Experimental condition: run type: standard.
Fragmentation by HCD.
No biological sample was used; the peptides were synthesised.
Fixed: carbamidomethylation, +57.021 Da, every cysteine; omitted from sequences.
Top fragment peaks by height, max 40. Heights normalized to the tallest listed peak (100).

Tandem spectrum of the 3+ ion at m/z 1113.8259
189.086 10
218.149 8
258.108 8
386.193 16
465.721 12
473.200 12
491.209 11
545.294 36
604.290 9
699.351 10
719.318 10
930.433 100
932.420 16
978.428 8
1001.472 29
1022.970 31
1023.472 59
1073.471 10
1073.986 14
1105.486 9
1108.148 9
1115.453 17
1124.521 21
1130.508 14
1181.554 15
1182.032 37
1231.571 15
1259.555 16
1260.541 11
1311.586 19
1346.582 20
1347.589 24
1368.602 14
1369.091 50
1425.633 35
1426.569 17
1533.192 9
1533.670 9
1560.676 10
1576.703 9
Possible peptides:
1) STSSQLDCVDTTPCKVDVSEEAPCQPTEAK 0.90
PTMs: only the fixed ones
Formula: C134H219N37O56S3
Calculated monoisotopic mass: 3338.4589 Da
Precursor mass error: -0.9 ppm
Bonds covered: 14 of 29
Neutral mass: 3338.456 Da
Fragment annotation: b2 at 189.086 | y2 at 218.149 | b3-H2O at 258.108 | y8^2+ at 465.721 | b5-H2O at 473.200 | b5 at 491.209 | y5 at 545.294 | b6 at 604.290 | internal PCKVDV at 699.351 | b7 at 719.318 | y8 at 930.433 | b9 at 978.428 | y9 at 1001.472 | y18^2+ at 1022.970 | y18^2+ isotope at 1023.472 | b20^2+ at 1105.486 | prec-NH3^3+ at 1108.148 | y10 at 1130.508 | y21^2+ at 1181.554 | y11 at 1259.555 | y12 at 1346.582 | y12 isotope at 1347.589 | y24^2+ at 1368.602 | y14 at 1560.676